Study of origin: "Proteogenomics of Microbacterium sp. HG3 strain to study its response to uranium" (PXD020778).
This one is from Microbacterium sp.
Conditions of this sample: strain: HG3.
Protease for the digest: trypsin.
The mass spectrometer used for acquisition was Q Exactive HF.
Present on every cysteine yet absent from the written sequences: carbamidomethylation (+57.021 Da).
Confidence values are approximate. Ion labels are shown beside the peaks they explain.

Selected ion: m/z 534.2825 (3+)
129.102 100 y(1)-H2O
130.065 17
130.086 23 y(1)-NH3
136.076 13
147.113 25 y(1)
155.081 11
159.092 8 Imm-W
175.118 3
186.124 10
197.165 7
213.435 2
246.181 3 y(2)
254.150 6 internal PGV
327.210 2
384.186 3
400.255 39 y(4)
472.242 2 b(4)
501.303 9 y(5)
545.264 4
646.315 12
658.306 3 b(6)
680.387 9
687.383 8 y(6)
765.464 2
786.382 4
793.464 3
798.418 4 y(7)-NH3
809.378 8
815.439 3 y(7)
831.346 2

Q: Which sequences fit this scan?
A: KLDDEGKQWTPGVK, probability 0.90; or KLDEDGKQWTPGVK, probability 0.10
The fragments do not clearly separate these candidates.
Probably co-isolated: IGRPQQLYTGSPER (3+, m/z 534.62): y(1) 175.118, y(5) 545.264, y(6) 646.315, b(6) 680.387, b(7) 793.464, y(7) 809.378